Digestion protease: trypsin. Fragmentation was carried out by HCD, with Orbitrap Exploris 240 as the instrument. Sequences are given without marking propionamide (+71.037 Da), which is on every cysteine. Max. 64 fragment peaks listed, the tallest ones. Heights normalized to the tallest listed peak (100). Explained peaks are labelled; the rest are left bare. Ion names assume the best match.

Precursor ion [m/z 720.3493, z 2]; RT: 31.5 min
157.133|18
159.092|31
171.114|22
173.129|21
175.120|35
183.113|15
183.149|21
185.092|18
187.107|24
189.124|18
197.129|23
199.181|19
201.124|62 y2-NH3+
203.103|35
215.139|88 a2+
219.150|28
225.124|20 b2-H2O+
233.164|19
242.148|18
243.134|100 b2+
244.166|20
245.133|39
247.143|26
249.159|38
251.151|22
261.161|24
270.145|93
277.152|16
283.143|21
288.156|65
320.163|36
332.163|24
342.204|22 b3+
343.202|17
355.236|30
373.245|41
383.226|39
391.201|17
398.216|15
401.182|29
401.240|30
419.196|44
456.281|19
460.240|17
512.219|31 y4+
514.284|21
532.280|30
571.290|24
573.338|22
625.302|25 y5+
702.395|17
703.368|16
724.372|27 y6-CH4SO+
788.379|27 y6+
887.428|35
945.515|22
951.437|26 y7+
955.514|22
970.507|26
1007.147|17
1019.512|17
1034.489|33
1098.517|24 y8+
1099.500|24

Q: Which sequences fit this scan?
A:
1. ELVFYYLM(+15.99)M(+15.99)AK	very strong, 99%

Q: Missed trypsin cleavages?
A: Missed sites: 0.